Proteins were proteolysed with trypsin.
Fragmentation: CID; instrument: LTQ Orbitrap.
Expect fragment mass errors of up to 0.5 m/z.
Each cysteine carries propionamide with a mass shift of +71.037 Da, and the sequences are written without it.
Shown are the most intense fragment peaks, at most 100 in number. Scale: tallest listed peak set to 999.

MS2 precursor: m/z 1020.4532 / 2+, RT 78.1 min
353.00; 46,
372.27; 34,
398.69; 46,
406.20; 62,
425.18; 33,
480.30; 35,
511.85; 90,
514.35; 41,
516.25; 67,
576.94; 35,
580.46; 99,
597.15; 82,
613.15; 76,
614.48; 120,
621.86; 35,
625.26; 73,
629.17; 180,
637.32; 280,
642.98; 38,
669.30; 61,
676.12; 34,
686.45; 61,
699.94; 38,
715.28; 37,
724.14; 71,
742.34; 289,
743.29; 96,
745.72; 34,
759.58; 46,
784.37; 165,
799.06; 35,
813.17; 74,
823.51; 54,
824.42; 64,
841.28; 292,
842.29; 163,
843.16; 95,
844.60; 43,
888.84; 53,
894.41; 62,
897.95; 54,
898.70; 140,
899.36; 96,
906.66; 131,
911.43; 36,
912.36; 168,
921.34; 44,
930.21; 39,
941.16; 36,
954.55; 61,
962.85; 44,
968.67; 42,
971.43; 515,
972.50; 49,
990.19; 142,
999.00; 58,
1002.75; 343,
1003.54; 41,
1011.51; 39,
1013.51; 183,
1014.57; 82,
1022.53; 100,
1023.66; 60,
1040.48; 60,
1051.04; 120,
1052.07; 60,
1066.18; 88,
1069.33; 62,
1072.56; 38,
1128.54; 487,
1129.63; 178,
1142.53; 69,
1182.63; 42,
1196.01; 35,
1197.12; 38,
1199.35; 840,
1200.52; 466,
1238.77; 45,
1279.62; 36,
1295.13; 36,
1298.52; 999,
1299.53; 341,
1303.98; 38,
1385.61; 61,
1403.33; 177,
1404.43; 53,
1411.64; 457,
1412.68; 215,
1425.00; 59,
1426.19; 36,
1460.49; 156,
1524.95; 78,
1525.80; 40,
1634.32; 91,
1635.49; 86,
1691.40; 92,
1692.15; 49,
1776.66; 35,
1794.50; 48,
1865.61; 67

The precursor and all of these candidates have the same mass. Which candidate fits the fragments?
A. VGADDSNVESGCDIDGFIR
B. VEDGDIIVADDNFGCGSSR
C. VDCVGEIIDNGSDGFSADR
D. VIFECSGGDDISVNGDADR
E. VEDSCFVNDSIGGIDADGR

B, namely VEDGDIIVADDNFGCGSSR. For the b and y ions, the match counts are 4 for A, 23 for B, 3 for C, 2 for D and 3 for E.

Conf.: very strong
Interpreted peaks: 406.20 -> y4; 516.25 -> b5; 580.46 -> y5; 629.17 -> b6; 637.32 -> y6; 742.34 -> b7; 743.29 -> b7 isotope; 784.37 -> y7; 823.51 -> b8-H2O; 841.28 -> b8; 842.29 -> b8 isotope; 894.41 -> b9-H2O; 906.66 -> y17^2; 912.36 -> b9; 1011.51 -> parent-H2O^2; 1013.51 -> y9; 1014.57 -> y9 isotope; 1128.54 -> y10; 1129.63 -> y10 isotope; 1142.53 -> b11; 1199.35 -> y11; 1200.52 -> y11 isotope; 1298.52 -> y12; 1299.53 -> y12 isotope; 1385.61 -> b13-H2O; 1411.64 -> y13; 1412.68 -> y13 isotope; 1460.49 -> b14; 1865.61 -> b18